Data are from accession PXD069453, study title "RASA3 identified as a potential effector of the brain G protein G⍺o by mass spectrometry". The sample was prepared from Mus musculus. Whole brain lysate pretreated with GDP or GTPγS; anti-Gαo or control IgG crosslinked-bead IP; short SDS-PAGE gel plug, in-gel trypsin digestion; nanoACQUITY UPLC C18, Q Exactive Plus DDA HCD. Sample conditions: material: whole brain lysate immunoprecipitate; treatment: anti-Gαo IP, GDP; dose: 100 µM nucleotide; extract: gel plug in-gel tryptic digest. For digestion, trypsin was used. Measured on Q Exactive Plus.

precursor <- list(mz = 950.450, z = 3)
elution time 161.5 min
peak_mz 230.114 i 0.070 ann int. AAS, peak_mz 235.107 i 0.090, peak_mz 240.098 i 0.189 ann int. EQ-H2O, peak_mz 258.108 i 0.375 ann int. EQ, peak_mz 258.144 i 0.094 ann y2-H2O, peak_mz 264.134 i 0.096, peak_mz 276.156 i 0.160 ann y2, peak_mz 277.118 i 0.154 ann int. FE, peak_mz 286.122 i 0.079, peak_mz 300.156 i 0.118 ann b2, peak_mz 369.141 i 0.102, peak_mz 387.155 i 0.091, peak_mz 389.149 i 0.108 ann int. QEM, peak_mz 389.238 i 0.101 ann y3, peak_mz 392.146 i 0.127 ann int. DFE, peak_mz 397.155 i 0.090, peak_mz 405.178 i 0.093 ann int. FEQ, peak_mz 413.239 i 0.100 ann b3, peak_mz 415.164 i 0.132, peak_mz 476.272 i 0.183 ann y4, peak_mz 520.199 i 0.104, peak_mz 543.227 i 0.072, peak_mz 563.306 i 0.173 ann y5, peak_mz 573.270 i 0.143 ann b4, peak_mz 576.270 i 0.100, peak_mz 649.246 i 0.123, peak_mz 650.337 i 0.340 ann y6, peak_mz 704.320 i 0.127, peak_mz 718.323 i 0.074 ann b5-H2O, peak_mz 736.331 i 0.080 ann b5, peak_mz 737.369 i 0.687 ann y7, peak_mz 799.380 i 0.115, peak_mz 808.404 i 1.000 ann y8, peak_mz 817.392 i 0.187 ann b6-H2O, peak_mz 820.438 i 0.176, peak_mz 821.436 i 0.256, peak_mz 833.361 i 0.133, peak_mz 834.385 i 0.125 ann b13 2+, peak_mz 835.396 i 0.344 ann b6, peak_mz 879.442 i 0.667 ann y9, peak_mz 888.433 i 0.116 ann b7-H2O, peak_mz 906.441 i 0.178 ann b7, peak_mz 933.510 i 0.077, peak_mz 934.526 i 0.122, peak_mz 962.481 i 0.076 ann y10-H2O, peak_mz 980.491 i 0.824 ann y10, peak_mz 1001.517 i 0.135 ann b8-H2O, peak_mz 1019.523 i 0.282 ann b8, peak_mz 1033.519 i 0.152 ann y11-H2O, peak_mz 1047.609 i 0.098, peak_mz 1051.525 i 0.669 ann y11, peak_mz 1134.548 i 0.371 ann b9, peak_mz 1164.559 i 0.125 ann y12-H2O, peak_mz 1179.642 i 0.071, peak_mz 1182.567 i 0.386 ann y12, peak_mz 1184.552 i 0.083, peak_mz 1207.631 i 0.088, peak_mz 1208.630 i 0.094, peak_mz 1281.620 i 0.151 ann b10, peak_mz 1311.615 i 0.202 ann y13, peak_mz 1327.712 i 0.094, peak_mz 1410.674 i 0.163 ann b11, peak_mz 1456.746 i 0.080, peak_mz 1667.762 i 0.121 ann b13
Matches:
- [Acetyl]-EKLC[Carbamidomethyl]YVALDFEQEMATAASSSSLEK [toss-up]
Observed mass: 2848.328 Da